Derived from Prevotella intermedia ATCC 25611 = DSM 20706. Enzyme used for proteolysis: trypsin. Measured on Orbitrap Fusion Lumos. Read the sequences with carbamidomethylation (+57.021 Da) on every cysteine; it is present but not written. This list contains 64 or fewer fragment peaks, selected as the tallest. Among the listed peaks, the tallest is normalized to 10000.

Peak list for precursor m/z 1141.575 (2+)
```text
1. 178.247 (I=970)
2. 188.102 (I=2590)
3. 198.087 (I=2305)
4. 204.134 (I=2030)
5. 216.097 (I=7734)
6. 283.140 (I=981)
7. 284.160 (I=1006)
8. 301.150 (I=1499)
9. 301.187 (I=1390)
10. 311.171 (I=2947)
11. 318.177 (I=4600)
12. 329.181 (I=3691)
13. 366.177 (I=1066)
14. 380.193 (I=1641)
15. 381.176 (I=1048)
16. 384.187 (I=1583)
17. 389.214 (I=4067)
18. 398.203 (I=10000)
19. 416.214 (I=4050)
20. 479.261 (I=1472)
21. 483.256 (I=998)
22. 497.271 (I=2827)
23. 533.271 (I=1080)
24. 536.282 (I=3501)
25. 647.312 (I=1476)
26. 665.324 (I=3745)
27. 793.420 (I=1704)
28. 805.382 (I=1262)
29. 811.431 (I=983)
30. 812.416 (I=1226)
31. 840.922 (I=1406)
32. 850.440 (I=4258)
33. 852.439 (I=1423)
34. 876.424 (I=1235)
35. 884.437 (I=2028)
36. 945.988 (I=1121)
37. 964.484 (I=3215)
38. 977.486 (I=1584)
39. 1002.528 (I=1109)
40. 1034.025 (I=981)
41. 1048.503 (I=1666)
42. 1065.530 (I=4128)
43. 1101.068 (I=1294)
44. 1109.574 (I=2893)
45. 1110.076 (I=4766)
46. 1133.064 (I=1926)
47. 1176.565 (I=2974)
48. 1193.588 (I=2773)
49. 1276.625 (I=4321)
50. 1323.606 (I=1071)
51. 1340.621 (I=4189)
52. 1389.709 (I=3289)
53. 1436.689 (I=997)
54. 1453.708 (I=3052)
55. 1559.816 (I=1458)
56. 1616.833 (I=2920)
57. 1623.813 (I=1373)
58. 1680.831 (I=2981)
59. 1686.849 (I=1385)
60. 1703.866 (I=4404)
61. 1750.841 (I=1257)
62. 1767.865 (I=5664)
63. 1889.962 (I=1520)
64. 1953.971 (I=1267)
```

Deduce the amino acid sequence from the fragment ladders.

For the precursor at m/z 1141.575 in charge state 2+, the neutral mass is 2281.135 Da.

y ions, from the C-terminus, starting at water plus a proton (19.018):
y2 204.134: +185.116 = a gap that could be G + K
y3 318.177: +114.043 = N
y4 389.214: +71.037 = A
y5 536.282: +147.068 = F
y6 665.324: +129.042 = E
y7 793.420: +128.096 = K
y8 850.440: +57.020 = G
y9 964.484: +114.044 = N
y10 1065.530: +101.046 = T
y11 1193.588: +128.058 = Q
y12 1340.621: +147.033 = M(+15.99)
y13 1453.708: +113.087 = L/I
y15 1623.813: +170.105 = a gap that could be A + V, or G + L/I
y16 1680.831: +57.018 = G
y17 1767.865: +87.034 = S
y19 1953.971: +186.106 = a gap that could be S + V
From the final y ion to the full peptide (MH+): 328.17 = an unassigned stretch

From the N-terminus, the b series, with one proton (1.007) as its origin:
b2 216.097: +215.090 = a gap that could be N + T, or Q + S
b3 329.181: +113.084 = L/I
b4 416.214: +87.033 = S

b 416.214 plus y 1767.865 differs from the neutral mass plus two protons by 99.07 = V

These steps get as far as <215.090>LSVSG<170.105>LM[Oxidation]QTNGKEFAN<185.116>, leaving the gaps open. Read L as L or I.

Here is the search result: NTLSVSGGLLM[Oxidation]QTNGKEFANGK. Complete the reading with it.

215.090 = NT (calculated 215.091)
170.105 = GL (calculated 170.106)
185.116 = GK (calculated 185.116)
The peptide's calculated mass is 2281.137 Da.

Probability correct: 99%
Peaks accounted for: 204.134 is y2 | 318.177 is y3 | 389.214 is y4 | 536.282 is y5 | 665.324 is y6 | 793.420 is y7 | 850.440 is y8 | 964.484 is y9 | 1065.530 is y10 | 1193.588 is y11 | 1340.621 is y12 | 1453.708 is y13 | 1623.813 is y15 | 812.416 is y15(2+) | 1680.831 is y16 | 840.922 is y16(2+) | 1767.865 is y17 | 884.437 is y17(2+) | 1953.971 is y19 | 977.486 is y19(2+) | 1034.025 is y20(2+) | 216.097 is b2 | 329.181 is b3 | 416.214 is b4 | 301.150 is y3-NH3 | 647.312 is y6-H2O | 1048.503 is y10-NH3 | 1176.565 is y11-NH3 | 1276.625 is y12-CH4SO | 1323.606 is y12-NH3 | 1389.709 is y13-CH4SO | 1436.689 is y13-NH3 | 1559.816 is y15-CH4SO | 1616.833 is y16-CH4SO | 1703.866 is y17-CH4SO | 1750.841 is y17-NH3 | 852.439 is y17-CH4SO(2+) | 1889.962 is y19-CH4SO | 198.087 is b2-H2O | 311.171 is b3-H2O | 398.203 is b4-H2O | 497.271 is b5-H2O | 811.431 is b9-H2O | 188.102 is a2 | 301.187 is a3 | 1109.574 is parent-CH4SO(2+) | 1133.064 is parent-NH3(2+) | 1110.076 is parent-CH4SO(2+) 13C